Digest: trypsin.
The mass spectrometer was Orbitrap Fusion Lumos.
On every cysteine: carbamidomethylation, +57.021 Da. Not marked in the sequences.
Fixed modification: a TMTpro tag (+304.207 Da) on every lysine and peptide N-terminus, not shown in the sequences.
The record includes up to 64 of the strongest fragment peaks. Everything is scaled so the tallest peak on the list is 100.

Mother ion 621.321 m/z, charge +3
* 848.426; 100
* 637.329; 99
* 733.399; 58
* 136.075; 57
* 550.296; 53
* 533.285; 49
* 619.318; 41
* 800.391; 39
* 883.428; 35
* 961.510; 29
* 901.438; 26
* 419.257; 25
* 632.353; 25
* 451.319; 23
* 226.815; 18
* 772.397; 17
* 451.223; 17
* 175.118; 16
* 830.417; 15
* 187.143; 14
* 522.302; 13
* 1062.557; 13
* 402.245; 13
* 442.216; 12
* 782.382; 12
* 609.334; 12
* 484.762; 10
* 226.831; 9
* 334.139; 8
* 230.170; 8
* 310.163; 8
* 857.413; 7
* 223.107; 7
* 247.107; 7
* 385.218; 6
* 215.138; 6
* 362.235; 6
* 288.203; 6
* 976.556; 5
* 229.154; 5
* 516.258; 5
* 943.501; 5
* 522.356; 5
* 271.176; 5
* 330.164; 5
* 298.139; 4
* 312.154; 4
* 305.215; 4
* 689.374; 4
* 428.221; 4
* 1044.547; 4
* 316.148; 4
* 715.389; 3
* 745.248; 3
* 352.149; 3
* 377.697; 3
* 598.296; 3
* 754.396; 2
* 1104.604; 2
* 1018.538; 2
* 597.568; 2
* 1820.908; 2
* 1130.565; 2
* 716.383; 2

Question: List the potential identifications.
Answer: GGMSYTIDTVMNLR
Estimated confidence: 99%

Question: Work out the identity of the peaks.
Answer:
imm. Y	136.08
y1	175.12
int TI-CO	187.14
int TI	215.14
y2-NH3	271.18
y2	288.20
int DTV-H2O	298.14
tag ion	305.22
int TID-H2O	312.15
int DTV	316.15
int TID	330.16
int SYT-H2O	334.14
int SYT	352.15
b1	362.24
y3-NH3	385.22
y3	402.25
b2	419.26
y4-NH3	516.26
a3	522.30
y4	533.29
b3	550.30
a4	609.33
b4-H2O	619.32
y5	632.35
b4	637.33
y6-H2O	715.39
y6	733.40
a5	772.40
b5-H2O	782.38
b5	800.39
y7-H2O	830.42
y7	848.43
b6-H2O	883.43
b6	901.44
y8-H2O	943.50
y8	961.51
y9-H2O	1044.55
y9	1062.56

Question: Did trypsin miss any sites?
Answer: None were missed.